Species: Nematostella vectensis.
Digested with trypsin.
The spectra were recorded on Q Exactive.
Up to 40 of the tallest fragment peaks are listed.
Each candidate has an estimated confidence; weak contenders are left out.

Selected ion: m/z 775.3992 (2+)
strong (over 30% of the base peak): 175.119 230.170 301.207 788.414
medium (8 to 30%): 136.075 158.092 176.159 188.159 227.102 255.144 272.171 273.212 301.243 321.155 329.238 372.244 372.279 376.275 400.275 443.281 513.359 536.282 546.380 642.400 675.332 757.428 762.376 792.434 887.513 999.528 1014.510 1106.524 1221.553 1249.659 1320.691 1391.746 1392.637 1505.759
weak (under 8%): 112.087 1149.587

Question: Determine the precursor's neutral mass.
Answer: 1548.784 Da, from (m/z − 1.00728) × 2.

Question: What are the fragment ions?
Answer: y1 (175.12), y2 (272.17), y4 (536.28), y6 (762.38), y9 (1106.52), y10 (1221.55), b1 (329.24), b4 (675.33), b5 (788.41), b7 (1014.51), y1-NH3 (158.09), y2-NH3 (255.14), a1 (301.24), imm. R-NH3 (112.09), imm. Y (136.08), tag ion (230.17)

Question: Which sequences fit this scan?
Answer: [TMT6plex]-VDC[Carbamidomethyl]ALPEYTPR
ID confidence: secure, 99%